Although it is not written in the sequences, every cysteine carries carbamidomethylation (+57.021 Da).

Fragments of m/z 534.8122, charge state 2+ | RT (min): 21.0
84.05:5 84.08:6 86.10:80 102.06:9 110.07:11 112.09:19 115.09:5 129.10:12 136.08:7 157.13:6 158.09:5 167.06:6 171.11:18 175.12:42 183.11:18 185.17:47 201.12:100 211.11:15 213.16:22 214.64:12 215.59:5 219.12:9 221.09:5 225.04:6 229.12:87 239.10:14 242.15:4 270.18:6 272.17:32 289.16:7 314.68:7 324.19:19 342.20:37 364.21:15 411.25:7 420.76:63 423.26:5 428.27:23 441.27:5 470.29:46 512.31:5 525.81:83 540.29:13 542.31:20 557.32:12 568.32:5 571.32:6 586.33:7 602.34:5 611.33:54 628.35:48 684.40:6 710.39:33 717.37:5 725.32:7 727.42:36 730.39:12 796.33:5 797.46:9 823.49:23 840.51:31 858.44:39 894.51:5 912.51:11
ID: EVLVAERPR
How sure: 0.99
Calculated mass: 1067.6087 Da
Precursor mass error: +1.0 ppm
Intensity explained: 75%
Bonds covered: 8 of 8
Stretches of unproven order: none
Assignments:
| m/z | ion |
|---|---|
| 175.12 | y1 |
| 272.17 | y2 |
| 428.27 | y3 |
| 557.32 | y4 |
| 628.35 | y5 |
| 314.68 | y5^2+ |
| 727.42 | y6 |
| 364.21 | y6^2+ |
| 840.51 | y7 |
| 420.76 | y7^2+ |
| 470.29 | y8^2+ |
| 229.12 | b2 |
| 342.20 | b3 |
| 441.27 | b4 |
| 512.31 | b5 |
| 797.46 | b7 |
| 894.51 | b8 |
| 158.09 | y1-NH3 |
| 411.25 | y3-NH3 |
| 540.29 | y4-NH3 |
| 611.33 | y5-NH3 |
| 710.39 | y6-NH3 |
| 823.49 | y7-NH3 |
| 211.11 | b2-H2O |
| 324.19 | b3-H2O |
| 423.26 | b4-H2O |
| 102.06 | a1 |
| 201.12 | a2 |
| 525.81 | prec-H2O^2+ |
| 171.11 | int VA |
| 84.05 | imm(E-H2O) |
| 86.10 | imm(L/I) |
| 112.09 | imm(R-NH3) |
Apparently also in the isolation window: VLGASTPAQAR (2+), giving b2 213.16, b3 270.18, y5 542.31, y7 730.39, y9 858.44

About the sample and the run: Biological source: Frankia alni ACN14a. Sample details: strain: ACN14a. Protease used: trypsin. Analysis was carried out on Q Exactive.